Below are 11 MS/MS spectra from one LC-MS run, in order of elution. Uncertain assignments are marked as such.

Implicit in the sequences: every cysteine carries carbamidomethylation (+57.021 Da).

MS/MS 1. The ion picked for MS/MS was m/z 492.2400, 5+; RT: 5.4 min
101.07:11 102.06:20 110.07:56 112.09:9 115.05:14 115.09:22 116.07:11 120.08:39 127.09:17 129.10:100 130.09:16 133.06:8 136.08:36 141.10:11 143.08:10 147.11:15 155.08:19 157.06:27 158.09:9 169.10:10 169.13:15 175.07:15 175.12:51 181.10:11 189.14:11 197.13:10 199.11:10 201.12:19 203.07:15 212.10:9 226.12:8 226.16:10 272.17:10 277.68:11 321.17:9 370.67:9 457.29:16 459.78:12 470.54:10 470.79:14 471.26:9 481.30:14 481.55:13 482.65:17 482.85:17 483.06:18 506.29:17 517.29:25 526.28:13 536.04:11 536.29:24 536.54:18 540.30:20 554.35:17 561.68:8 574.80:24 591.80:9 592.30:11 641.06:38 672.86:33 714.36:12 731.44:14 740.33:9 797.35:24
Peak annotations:
175.12: y1 +R
457.29: y4 +PGK
554.35: y5 +P
277.68: y5^2+
459.78: y8^2+ +RHA
517.29: y9^2+ +D
574.80: y10^2+ +D
672.86: y12^2+ +PV
203.07: b2 +SD
158.09: y1-NH3
175.07: a2
226.12: GPA internal
110.07: Imm-H
112.09: Imm-R-NH3
Candidate: SDIGPARDAN[Deamidated]DPVDDRHAPPGKR
Probability correct: 0.75
Close rivals: SDIGPARDANDPVDDRHAPPGKR at M+1 [0.15]
Observed mass: 2456.164 Da

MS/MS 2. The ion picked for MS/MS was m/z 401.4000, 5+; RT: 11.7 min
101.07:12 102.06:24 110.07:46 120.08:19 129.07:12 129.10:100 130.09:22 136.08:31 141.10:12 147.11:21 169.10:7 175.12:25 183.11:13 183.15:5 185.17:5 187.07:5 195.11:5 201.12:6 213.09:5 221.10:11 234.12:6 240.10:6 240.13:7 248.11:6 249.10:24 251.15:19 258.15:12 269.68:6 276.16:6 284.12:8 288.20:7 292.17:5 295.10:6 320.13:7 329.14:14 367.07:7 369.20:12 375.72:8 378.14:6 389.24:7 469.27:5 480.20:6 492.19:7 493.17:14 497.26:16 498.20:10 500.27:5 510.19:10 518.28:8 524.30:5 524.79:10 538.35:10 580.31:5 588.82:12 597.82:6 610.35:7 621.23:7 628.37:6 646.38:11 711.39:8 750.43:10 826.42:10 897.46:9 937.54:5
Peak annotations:
147.11: y1 +K
276.16: y2 +E
389.24: y3 +L
518.28: y4 +E
646.38: y5 +K
937.54: y7 +YK
469.27: y7^2+
597.82: y9^2+ +EQ
711.39: y11^2+ +QV
129.10: y1-H2O
130.09: y1-NH3
258.15: y2-H2O
500.27: y4-H2O
628.37: y5-H2O
524.30: y8-H2O^2+
524.79: y8-NH3^2+
588.82: y9-H2O^2+
320.13: b3-H2O
510.19: HEDQ internal
101.07: Imm-Q
102.06: Imm-E
110.07: Imm-H
136.08: Imm-Y
Candidate: AQ[Deamidated]HEDQVEQYKKELEK
Probability correct: 0.70
Close rivals: AQHEDQ[Deamidated]VEQYKKELEK [0.25]
Observed mass: 2001.964 Da

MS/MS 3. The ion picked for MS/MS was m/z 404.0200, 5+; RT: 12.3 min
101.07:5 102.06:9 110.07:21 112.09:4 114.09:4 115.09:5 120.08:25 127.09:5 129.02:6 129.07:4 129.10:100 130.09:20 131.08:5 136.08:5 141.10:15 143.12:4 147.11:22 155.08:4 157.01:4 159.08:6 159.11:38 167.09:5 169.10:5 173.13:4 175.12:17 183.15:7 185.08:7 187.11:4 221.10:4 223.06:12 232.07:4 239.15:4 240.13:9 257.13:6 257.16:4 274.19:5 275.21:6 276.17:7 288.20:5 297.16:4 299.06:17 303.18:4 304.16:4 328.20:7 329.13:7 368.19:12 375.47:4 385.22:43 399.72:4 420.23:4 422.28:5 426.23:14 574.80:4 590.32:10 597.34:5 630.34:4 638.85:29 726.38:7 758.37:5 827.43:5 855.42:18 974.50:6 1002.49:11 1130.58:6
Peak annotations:
147.11: y1 +K
275.21: y2 +K
422.28: y3 +F
304.16: y7^3+
590.32: y9^2+ +LR
638.85: y10^2+ +P
426.23: y10^3+
257.16: b2 +KQ
328.20: b3 +A
385.22: b4 +G
129.10: y1-H2O
130.09: y1-NH3
630.34: y10-NH3^2+
239.15: b2-H2O
240.13: b2-NH3
120.08: b2-H2O^2+
368.19: b4-NH3
257.13: QAG internal
297.16: AGPA internal
597.34: PLRTE internal
726.38: PLRTEE internal
101.07: Imm-Q
102.06: Imm-E
112.09: Imm-R-NH3
Candidate: KQAGPASVPLRTEEEFKK at M+1
Probability correct: 0.90
Close rivals: none found
Mods: none
Backbone bonds with an ion: 9 of 17
Observed mass: 2015.064 Da (M+1 peak)

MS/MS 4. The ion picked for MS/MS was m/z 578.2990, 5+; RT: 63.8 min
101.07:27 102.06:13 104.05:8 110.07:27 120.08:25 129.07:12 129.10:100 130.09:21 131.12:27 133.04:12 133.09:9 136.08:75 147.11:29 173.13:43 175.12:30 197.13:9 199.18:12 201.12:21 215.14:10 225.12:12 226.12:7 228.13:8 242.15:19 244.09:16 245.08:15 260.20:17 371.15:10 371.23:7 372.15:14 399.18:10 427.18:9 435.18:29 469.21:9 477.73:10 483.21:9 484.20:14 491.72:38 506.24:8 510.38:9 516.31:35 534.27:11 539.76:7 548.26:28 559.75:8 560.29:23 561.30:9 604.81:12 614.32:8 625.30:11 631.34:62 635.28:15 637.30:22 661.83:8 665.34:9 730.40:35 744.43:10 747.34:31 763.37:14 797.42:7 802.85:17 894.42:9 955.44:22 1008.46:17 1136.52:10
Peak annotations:
147.11: y1 +K
260.20: y2 +I
516.31: y5 +GAQ
631.34: y6 +N[Deamidated]
744.43: y7 +L
371.15: b6^2+
435.18: b7^2+ +Q
491.72: b8^2+ +L
548.26: b9^2+ +L
604.81: b10^2+ +L
661.83: b11^2+ +N
129.10: y1-H2O
130.09: y1-NH3
371.23: y3-NH3
614.32: y6-NH3
483.21: b8-NH3^2+
539.76: b9-NH3^2+
133.04: a1
244.09: N[Deamidated]GA internal
372.15: N[Deamidated]GAQ internal
101.07: Imm-Q
102.06: Imm-E
110.07: Imm-H
136.08: Imm-Y
Candidate: CKAEHDQLLLNYAKKESDLN[Deamidated]GAQIK
Probability correct: 0.90
Close rivals: none found
Mods: deamidation on N20
Precursor mass error: +1.4 ppm
Backbone bonds with an ion: 11 of 24
Observed mass: 2886.459 Da

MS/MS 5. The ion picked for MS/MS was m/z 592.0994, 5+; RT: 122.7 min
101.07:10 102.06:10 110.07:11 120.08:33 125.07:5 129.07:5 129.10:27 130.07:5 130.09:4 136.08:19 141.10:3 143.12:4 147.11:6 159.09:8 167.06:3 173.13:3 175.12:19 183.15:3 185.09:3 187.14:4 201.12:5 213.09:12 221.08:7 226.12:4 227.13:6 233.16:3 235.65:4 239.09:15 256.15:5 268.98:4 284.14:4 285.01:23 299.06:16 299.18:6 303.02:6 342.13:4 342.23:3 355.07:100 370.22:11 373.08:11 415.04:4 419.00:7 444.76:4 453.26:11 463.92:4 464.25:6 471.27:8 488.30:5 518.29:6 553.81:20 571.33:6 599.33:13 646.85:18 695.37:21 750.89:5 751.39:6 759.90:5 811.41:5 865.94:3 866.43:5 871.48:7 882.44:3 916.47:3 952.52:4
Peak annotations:
175.12: y1 +R
444.76: y7^2+
518.29: y8^2+ +F
553.81: y9^2+ +A
646.85: y10^2+ +W
695.37: y11^2+ +P
463.92: y11^3+
759.90: y12^2+ +E
865.94: y14^2+ +PD
916.47: y15^2+ +T
299.18: b3 +RAA
370.22: b4 +A
471.27: b5 +T
599.33: b6 +Q
811.41: b8 +PD
882.44: b9 +A
871.48: y7-NH3
750.89: y12-H2O^2+
453.26: b5-H2O
227.13: b5-H2O^2+
342.23: a4
571.33: a6
342.13: PDE internal
101.07: Imm-Q
102.06: Imm-E
120.08: Imm-F
159.09: Imm-W
464.25: y11^3+ isotope
751.39: y12-H2O^2+ isotope
Candidate: RAAATQPDAKDTPDEPWAFPAREFLR
Probability correct: 0.99
Close rivals: none found
Mods: none
Precursor mass error: -0.7 ppm
Backbone bonds with an ion: 15 of 25
Observed mass: 2955.461 Da

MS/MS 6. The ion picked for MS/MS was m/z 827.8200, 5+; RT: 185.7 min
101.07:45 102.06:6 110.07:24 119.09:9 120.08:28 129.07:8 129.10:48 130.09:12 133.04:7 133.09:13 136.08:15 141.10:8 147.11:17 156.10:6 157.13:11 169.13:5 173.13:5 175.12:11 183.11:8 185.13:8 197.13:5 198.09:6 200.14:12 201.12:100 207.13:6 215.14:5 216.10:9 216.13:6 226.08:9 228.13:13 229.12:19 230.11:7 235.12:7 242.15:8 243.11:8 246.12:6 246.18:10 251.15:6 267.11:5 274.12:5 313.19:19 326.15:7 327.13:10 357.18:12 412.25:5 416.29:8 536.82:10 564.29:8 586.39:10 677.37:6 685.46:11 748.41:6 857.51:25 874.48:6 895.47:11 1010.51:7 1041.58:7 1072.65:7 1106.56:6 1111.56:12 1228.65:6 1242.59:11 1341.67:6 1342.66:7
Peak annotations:
147.11: y1 +K
246.18: y2 +V
416.29: y4 +GL
586.39: y6 +GL
685.46: y7 +V
857.51: y9 +GD
1072.65: y11 +SK
536.82: y11^2+
874.48: y17^2+
1228.65: y24^2+
229.12: b2 +DI
357.18: b3 +Q
129.10: y1-H2O
130.09: y1-NH3
201.12: a2
198.09: SAG-H2O internal
216.10: SAG internal
228.13: GLG internal
101.07: Imm-Q
102.06: Imm-E
110.07: Imm-H
120.08: Imm-F
133.04: Imm-C(cam)
Candidate: DIQNTQCLLNVEHLSAGCPHVTLQFADSKGDVGLGLVK at M+1
Probability correct: 0.55
Close rivals: DIQNTQCLLN[Deamidated]VEHLSAGCPHVTLQFADSKGDVGLGLVK [0.10]; DIQN[Deamidated]TQCLLNVEHLSAGCPHVTLQFADSKGDVGLGLVK [0.10]; DIQNTQ[Deamidated]CLLNVEHLSAGCPHVTLQFADSKGDVGLGLVK [0.10]
Observed mass: 4134.064 Da (M+1 peak)

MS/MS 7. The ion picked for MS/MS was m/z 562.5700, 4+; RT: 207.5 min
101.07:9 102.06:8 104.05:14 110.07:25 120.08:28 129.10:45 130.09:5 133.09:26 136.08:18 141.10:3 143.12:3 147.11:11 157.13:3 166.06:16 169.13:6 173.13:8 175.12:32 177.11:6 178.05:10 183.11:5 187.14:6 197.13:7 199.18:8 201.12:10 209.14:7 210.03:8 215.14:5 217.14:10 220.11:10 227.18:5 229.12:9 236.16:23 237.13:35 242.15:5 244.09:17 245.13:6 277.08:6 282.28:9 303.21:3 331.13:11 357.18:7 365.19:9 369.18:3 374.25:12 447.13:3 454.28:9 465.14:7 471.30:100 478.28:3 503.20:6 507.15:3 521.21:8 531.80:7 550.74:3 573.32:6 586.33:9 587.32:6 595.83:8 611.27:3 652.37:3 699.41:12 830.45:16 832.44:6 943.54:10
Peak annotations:
175.12: y1 +R
303.21: y2 +K
374.25: y3 +A
471.30: y4 +P
236.16: y4^2+
586.33: y5 +D
699.41: y6 +L
830.45: y7 +M
943.54: y8 +L
237.13: b2 +VH
365.19: b3 +Q
478.28: b4 +L
531.80: b9^2+
595.83: b10^2+ +Q
652.37: b11^2+ +I
454.28: y4-NH3
209.14: a2
199.18: LL-CO internal
201.12: DL-CO internal
217.14: LM-CO internal
227.18: LL internal
229.12: DL internal
242.15: QL internal
244.09: DQ internal
245.13: LM internal
357.18: LDQ internal
101.07: Imm-Q
104.05: Imm-M
110.07: Imm-H
Candidate: VHQLKDLLDQILMLDPAKR at M+1
Probability correct: 0.80
Close rivals: VHQLKDLLDQ[Deamidated]ILMLDPAKR [0.10]
Observed mass: 2246.251 Da (M+1 peak)

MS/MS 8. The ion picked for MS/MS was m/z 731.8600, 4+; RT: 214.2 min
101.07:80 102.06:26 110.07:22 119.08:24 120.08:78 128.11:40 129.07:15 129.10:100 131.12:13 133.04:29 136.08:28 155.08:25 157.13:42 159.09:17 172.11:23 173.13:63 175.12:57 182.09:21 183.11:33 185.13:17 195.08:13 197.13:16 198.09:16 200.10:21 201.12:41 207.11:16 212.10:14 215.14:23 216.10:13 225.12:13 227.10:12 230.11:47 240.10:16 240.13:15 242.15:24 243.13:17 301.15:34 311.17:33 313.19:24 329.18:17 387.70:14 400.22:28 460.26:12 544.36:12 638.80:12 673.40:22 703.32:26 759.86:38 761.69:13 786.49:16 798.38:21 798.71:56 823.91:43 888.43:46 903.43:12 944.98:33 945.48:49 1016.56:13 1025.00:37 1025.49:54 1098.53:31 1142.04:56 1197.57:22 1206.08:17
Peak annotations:
175.12: y1 +R
460.26: y3 +RE
387.70: y6^2+ +NAE
903.43: y7 +E
638.80: y10^2+ +EML
703.32: y11^2+ +E
759.86: y12^2+ +I
823.91: y13^2+ +K
888.43: y14^2+ +E
944.98: y15^2+ +L
1025.00: y16^2+ +C
1098.53: y17^2+ +F
1142.04: y18^2+ +S
761.69: y18^3+
1206.08: y19^2+ +Q
201.12: b2 +VT
329.18: b3 +Q
400.22: b4 +A
1197.57: y19-NH3^2+
183.11: b2-H2O
311.17: b3-H2O
173.13: a2
157.13: AI-CO internal
172.11: QA-CO internal
185.13: AI internal
198.09: QS-H2O internal
200.10: QA internal
212.10: TQ-H2O internal
215.14: LE-CO internal
216.10: QS internal
225.12: LE-H2O internal
230.11: TQ internal
242.15: IQ internal
243.13: LE internal
301.15: TQA internal
313.19: QAI internal
101.07: Imm-Q
102.06: Imm-E
120.08: Imm-F
133.04: Imm-C(cam)
945.48: y15^2+ isotope
1025.49: y16^2+ isotope
Candidate: VTQAIQSFCLEKIEEMLENAERER at M+1
Probability correct: 0.55
Close rivals: VTQAIQ[Deamidated]SFCLEKIEEMLENAERER [0.35]
Observed mass: 2923.411 Da (M+1 peak)

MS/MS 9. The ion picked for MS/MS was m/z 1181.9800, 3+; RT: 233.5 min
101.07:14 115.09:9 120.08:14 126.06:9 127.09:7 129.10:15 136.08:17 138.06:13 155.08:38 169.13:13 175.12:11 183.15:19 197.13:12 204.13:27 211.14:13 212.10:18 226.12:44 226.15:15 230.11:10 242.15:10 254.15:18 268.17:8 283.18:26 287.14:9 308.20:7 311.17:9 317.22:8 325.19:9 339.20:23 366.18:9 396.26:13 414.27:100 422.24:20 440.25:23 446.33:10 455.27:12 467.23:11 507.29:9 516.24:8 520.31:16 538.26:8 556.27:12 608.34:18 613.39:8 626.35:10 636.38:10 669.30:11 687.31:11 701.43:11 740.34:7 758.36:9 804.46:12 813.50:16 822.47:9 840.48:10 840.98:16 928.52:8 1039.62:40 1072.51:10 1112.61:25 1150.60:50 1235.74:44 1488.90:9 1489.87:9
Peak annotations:
204.13: y2 +GK
317.22: y3 +L
414.27: y4 +P
701.43: y7 +TSV
1039.62: y10 +PQL
520.31: y10^2+
1235.74: y12 +PV
1488.90: y15 +PGV
556.27: b7
687.31: b8 +M
758.36: b9 +A
1072.51: b12 +SQV
129.10: y1-H2O
396.26: y4-H2O
155.08: b2-H2O
467.23: b6-H2O
538.26: b7-H2O
669.30: b8-H2O
740.34: b9-H2O
212.10: GPG internal
226.12: GPA internal
242.15: ALG internal
254.15: PGV internal
268.17: LGP internal
287.14: ASQ internal
311.17: GPGV internal
325.19: VPQ internal
339.20: PQL internal
422.24: PVPQ internal
440.25: PQLT internal
626.35: PQLTSV internal
636.38: PVPQLT internal
101.07: Imm-Q
Candidate: ATSGPAAMASQVLTQSAQLALGPGVPVPQLTSVPLGK at M+1
Probability correct: 0.85
Close rivals: none found
Mods: none
Backbone bonds with an ion: 11 of 36
Observed mass: 3542.918 Da (M+1 peak)

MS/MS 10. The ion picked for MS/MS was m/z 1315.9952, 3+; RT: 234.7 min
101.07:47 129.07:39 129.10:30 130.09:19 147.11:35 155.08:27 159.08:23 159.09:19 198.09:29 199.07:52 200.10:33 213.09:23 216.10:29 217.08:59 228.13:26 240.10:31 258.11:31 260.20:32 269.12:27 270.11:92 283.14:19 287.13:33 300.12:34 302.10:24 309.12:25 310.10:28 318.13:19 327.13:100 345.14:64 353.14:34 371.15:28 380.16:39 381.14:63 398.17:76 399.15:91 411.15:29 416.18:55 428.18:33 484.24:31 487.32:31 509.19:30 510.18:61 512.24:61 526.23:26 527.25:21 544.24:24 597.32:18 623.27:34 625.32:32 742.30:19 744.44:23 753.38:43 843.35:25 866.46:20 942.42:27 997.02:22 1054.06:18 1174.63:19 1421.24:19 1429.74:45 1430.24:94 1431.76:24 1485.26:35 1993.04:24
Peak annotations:
147.11: y1 +K
260.20: y2 +I
487.32: y4 +NI
744.44: y6 +AW
1993.04: y18
997.02: y18^2+
1429.74: y26^2+
129.07: b2 +GA
200.10: b3 +A
287.13: b4 +S
416.18: b5 +E
544.24: b6 +Q
129.10: y1-H2O
130.09: y1-NH3
1421.24: y26-NH3^2+
1485.26: y27-NH3^2+
269.12: b4-H2O
398.17: b5-H2O
526.23: b6-H2O
742.30: b8-H2O
843.35: b9-H2O
942.42: b10-H2O
101.07: a2
198.09: GGT-H2O internal
216.10: GGT internal
228.13: LGG internal
270.11: PGD internal
283.14: QPG internal
300.12: SET-H2O internal
302.10: GDE internal
318.13: SET internal
327.13: SEQ-H2O internal
345.14: SEQ internal
512.24: PGDEI internal
625.32: PGDEIL internal
159.09: Imm-W
1430.24: y26^2+ isotope
Candidate: GAASEQSETVQPGDEILQLGGTAMQGLTRFEAWNIIK
Probability correct: 0.90
Close rivals: none found
Mods: none
Precursor mass error: +1.5 ppm
Backbone bonds with an ion: 11 of 36
Observed mass: 3944.964 Da

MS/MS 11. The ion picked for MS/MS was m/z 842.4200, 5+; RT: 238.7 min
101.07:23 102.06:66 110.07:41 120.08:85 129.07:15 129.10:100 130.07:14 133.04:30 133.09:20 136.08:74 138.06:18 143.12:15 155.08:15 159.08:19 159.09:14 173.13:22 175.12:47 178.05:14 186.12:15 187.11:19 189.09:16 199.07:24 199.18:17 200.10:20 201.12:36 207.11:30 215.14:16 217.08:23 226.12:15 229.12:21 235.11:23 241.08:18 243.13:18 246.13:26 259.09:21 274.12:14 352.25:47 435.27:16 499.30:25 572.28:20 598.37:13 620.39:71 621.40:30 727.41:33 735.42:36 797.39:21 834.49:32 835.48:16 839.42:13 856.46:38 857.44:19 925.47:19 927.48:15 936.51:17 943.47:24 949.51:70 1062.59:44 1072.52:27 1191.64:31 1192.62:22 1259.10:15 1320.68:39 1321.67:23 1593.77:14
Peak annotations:
175.12: y1 +R
435.27: y3 +FI
620.39: y5 +GK
735.42: y6 +D
834.49: y7 +V
949.51: y8 +D
1062.59: y9 +I
1191.64: y10 +E
1320.68: y11 +E
1593.77: y13 +CI
797.39: y13^2+
499.30: b4
598.37: b5 +V
727.41: b6 +E
856.46: b7 +E
943.47: b8 +S
1072.52: b9 +E
572.28: b10^2+ +A
839.42: b7-NH3
925.47: b8-H2O
159.08: AS internal
173.13: SI-CO internal
186.12: GK internal
187.11: SV internal
189.09: ES-CO internal
199.07: ES-H2O internal
201.12: SI internal
215.14: IE-CO internal
217.08: ES internal
229.12: VE internal
241.08: EE-H2O internal
243.13: IE internal
246.13: CI-CO internal
259.09: EE internal
274.12: CI internal
102.06: Imm-E
110.07: Imm-H
120.08: Imm-F
133.04: Imm-C(cam)
Candidate: KRVDVEESEASSSVSISHSASATGNVCIEEIDVDGKFIR
Probability correct: 0.90
Close rivals: none found
Mods: only the fixed ones
Precursor mass error: +7.1 ppm
Backbone bonds with an ion: 17 of 38
Observed mass: 4207.064 Da

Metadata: The specimen is from Homo sapiens. Conditions of this sample: material: peripheral blood mononuclear cells; treatment: untreated control; extract: nuclear proteins; method: Q Exactive LC-MS/MS. Cleavage enzyme: trypsin. Fragmentation used: HCD.